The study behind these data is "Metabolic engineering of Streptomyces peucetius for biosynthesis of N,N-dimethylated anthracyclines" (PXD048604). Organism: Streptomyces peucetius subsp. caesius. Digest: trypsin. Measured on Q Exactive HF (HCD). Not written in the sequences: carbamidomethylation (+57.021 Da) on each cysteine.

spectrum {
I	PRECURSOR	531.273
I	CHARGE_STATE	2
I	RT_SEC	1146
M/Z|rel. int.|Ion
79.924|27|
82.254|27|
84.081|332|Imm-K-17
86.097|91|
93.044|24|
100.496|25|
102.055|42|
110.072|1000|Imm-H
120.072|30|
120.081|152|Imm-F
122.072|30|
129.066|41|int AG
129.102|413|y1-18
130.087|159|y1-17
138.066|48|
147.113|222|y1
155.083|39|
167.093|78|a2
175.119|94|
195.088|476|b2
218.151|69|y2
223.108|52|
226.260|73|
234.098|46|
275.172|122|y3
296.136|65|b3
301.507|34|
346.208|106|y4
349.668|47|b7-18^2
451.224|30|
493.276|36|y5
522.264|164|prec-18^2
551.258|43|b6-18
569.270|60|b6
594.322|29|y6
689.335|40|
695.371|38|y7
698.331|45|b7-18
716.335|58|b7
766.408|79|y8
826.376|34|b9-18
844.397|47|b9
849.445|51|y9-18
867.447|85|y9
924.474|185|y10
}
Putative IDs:
1. HGTATTFAGAK, probability 99%
Formula: C46H72N14O15; Explained intensity: 85%; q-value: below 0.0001; Protein match: Carbamoyl phosphate synthase large chain (carB, A0ABY6I2E7); Residues: 695-705; Observed mass: 1060.531 Da